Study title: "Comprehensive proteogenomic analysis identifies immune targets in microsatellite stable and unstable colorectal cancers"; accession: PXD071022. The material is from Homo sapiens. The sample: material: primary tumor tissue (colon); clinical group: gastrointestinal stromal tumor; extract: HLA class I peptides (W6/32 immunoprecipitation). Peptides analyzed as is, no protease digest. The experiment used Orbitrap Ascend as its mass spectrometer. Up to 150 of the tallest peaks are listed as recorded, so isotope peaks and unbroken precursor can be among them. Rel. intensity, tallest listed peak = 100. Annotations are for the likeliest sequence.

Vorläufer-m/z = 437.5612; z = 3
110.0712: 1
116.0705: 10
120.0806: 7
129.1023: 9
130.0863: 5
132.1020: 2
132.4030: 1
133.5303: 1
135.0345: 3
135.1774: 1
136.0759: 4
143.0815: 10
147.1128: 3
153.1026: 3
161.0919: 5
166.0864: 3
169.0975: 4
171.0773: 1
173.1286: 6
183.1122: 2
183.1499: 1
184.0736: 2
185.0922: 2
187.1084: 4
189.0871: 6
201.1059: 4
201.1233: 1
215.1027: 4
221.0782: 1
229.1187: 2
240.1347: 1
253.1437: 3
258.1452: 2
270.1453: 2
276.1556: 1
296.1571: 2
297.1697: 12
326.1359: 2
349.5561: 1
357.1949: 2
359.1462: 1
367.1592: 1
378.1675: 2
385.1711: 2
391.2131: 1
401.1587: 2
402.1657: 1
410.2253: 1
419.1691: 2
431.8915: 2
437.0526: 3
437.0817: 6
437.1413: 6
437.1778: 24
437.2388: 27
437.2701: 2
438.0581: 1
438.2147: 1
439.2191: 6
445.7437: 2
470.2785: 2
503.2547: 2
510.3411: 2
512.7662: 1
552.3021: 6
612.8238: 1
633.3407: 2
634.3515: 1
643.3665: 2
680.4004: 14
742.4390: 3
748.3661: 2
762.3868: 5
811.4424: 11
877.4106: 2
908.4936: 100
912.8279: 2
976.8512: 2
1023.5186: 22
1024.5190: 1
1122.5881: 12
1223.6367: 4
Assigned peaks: 129.1023 y1-H2O; 130.0863 y1-NH3; 136.0759 Y immonium; 147.1128 y1; 161.0919 a2; 171.0773 b2-H2O; 173.1286 int(TV-CO); 183.1122 int(TV-H2O); 187.1084 int(VD-CO); 189.0871 b2; 201.1233 int(TV); 215.1027 int(VD); 258.1452 y2-H2O; 270.1453 b3-H2O; 276.1556 y2; 357.1949 int(PMK); 385.1711 b4-H2O; 439.2191 y3; 445.7437 y7-H2O^2; 470.2785 int(PMKL); 503.2547 y8-H2O^2; 552.3021 y4; 633.3407 int(PMKLY); 680.4004 y5; 762.3868 int(PMKLYE); 811.4424 y6; 908.4936 y7; 1023.5186 y8; 1024.5190 y8 13C; 1122.5881 y9; 1223.6367 y10
Assignment: STVDPMKLYEK
Conf.: 99%
Elemental formula: C58H95N13O19S
Mass error: +2.3 ppm
Cleavages seen: 10 of 10
Protein match: Chorion-specific transcription factor GCMa (GCM1, Q9NP62)
Location: 255-265
Observed mass: 1309.662 Da